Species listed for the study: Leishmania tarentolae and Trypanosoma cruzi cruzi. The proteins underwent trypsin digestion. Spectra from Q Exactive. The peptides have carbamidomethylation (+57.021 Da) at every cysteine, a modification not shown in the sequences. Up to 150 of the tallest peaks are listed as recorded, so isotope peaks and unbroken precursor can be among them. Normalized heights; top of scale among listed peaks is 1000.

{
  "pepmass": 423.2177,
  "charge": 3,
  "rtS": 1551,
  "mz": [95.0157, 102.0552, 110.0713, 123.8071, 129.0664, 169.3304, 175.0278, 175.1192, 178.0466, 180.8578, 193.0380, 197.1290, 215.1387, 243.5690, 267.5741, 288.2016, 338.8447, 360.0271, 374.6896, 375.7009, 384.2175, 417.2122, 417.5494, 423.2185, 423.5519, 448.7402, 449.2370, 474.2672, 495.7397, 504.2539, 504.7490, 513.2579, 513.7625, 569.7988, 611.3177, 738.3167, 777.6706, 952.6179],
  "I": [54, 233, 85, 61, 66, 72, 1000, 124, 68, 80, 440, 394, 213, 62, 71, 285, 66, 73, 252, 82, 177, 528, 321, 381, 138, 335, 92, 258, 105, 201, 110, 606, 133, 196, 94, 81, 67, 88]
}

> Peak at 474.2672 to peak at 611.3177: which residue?
The difference is 137.0505, which corresponds to histidine (H), residue mass 137.0589.

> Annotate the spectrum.
y1 +R 175.1192, y2 +I 288.2016, y4 +GE 474.2672, y5 +H 611.3177, y6^2+ +R 384.2175, y7^2+ +E 448.7402, y8^2+ +E 513.2579, y9^2+ +L 569.7988, y6-NH3^2+ 375.7009, y8-H2O^2+ 504.2539, y8-NH3^2+ 504.7490, a1 102.0552, a2 215.1387, precursor-H2O^3+ 417.2122, precursor^3+ 423.2185, H immonium 110.0713, precursor-H2O^3+ 13C 417.5494, precursor^3+ 13C 423.5519, y8^2+ 13C 513.7625

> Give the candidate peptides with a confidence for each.
ELEERHGEIR (firm, 99%)

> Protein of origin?
Uncharacterized protein (C3747_58g16, A0A2V2WSF1, Trypanosoma cruzi), residues 190 to 199; the same sequence is also encoded elsewhere (other genes: 2).

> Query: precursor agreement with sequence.
The computed m/z is 423.2178; the error is therefore -0.3 ppm.